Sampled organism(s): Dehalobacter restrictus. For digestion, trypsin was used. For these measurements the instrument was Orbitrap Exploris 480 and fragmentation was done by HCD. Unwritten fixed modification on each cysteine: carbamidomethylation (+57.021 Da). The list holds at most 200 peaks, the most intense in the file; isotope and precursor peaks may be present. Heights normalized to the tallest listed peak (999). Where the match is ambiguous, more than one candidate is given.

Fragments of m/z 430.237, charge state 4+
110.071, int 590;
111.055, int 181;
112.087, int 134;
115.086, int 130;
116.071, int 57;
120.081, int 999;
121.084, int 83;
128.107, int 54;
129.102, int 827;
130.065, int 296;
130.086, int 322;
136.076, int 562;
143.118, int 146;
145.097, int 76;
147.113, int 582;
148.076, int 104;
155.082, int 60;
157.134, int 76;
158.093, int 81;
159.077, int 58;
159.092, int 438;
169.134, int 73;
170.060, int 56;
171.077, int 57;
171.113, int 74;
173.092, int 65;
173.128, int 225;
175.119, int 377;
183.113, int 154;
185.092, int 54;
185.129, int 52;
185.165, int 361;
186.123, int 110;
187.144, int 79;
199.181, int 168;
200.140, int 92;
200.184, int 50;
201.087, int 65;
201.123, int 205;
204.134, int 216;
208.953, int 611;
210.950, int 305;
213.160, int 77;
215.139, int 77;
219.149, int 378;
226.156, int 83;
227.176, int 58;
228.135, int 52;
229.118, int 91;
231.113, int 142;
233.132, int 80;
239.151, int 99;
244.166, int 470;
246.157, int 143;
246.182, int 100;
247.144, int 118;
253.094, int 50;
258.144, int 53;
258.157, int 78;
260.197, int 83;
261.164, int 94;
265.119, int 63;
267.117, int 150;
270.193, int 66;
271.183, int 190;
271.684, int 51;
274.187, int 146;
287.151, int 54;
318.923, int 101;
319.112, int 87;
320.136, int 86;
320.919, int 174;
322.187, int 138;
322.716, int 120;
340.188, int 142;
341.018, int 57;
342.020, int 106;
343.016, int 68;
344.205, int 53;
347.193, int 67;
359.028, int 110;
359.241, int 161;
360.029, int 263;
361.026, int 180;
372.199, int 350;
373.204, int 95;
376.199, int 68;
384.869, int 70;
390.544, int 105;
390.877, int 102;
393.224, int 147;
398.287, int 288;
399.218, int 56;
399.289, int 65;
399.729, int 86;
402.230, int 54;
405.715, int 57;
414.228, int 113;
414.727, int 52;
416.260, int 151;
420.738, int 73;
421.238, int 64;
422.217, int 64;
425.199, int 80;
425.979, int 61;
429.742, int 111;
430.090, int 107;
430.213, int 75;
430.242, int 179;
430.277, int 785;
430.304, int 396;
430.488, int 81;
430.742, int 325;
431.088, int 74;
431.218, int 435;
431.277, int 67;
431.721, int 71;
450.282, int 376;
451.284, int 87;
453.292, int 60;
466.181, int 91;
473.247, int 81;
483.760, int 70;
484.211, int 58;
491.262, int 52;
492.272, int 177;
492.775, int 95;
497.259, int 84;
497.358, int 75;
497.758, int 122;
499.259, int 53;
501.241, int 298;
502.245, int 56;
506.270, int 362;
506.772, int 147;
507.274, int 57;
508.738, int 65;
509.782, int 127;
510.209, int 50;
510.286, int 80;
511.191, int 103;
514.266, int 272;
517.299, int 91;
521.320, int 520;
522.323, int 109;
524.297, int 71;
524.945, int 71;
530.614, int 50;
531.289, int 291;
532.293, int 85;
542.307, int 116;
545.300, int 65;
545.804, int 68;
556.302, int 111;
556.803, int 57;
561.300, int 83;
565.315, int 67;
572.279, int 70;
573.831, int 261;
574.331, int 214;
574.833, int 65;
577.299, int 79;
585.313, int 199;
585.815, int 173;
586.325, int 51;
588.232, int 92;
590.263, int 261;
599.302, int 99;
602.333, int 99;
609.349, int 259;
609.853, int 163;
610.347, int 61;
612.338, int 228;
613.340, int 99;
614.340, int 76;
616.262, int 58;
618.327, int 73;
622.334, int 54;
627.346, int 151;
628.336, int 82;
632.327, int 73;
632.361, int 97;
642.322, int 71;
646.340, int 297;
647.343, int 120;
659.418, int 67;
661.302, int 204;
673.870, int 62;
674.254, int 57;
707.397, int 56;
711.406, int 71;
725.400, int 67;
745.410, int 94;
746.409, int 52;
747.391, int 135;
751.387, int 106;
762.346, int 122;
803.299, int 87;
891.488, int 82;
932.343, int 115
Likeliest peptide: RTNEAVRPSWAFRK
Estimated probability: 0.99
Next best: none in contention
Formula: C76H120N26O20
Theoretical neutral mass: 1716.9172 Da
Matched intensity: 27%
Cleavages seen: 10 of 13
Protein match: Histone deacetylase (GQ588_07645, A0A857DJ69)
Taxon: Dehalobacter restrictus
Assigned peaks:
120.081: imm F
129.102: y1-H2O
147.113: y1
521.320: y4
159.092: imm W
450.282: y3
506.270: b9^2+
372.199: b3
130.086: y1-NH3
501.241: b4
573.831: y9^2+
609.349: y10^2+
574.331: y9^2+ isotope
609.853: y10^2+ isotope
506.772: b9^2+ isotope
112.087: imm R-NH3
497.758: b9-NH3^2+
414.228: b7^2+
522.323: y4 isotope
373.204: b3 isotope
261.164: y4^2+
451.284: y3 isotope
121.084: imm F isotope
891.488: y7
473.247: a4
258.157: b2
524.297: y8^2+
572.279: b5
565.315: y9-NH3^2+
574.833: y9^2+ 2nd isotope
673.870: y11^2+
425.979: parent-NH3^4+
484.211: b4-NH3
507.274: b9^2+ 2nd isotope
405.715: b7-NH3^2+
502.245: b4 isotope
707.397: y5
344.205: a3
414.727: b7^2+ isotope
Probably mixed in: VREELEDGIAR/3 at m/z 429.56, with y1 175.119, y2 246.157, y3 359.241, y4 416.260, b4 514.266, y5 531.289, b5 627.346